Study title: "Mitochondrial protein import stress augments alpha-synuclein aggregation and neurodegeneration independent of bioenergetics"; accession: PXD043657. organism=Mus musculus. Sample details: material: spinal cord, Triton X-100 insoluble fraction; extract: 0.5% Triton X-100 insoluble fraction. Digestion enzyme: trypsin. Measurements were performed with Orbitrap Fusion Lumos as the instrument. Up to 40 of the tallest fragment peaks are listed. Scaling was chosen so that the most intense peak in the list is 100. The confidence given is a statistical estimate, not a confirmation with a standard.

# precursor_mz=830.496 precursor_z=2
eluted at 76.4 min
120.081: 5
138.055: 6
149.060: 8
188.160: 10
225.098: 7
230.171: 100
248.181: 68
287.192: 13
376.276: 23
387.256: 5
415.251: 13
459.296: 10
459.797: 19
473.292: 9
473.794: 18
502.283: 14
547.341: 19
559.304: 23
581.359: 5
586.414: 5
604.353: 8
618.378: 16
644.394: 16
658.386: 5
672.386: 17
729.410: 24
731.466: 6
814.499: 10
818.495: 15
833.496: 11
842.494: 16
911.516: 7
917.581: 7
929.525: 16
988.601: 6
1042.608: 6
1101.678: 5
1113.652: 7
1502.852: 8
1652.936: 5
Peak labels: 230.171 is tag ion | 729.410 is b6 | 559.304 is b4 | 376.276 is y1 | 547.341 is y3 | 672.386 is b5 | 929.525 is b8 | 644.394 is a5 | 618.378 is y4 | 842.494 is b7 | 818.495 is y6 | 502.283 is b3 | 415.251 is b2 | 287.192 is b1 | 814.499 is a7 | 473.292 is y2-NH3 | 1113.652 is b10 | 911.516 is b8-H2O | 988.601 is y8 | 731.466 is y5 | 1042.608 is b9 | 387.256 is a2 | 1101.678 is y9
Candidate: [+229.1629]-GQSGLGLSLAGNK[+229.1629] (prob. 99%)
Formula: C66[13C]8H128N18[15N]2O22
Theoretical neutral mass: 1658.9721 Da
Matched intensity: 65%
Cleavages seen: 11 of 12
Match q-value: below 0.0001
Observed mass: 1658.977 Da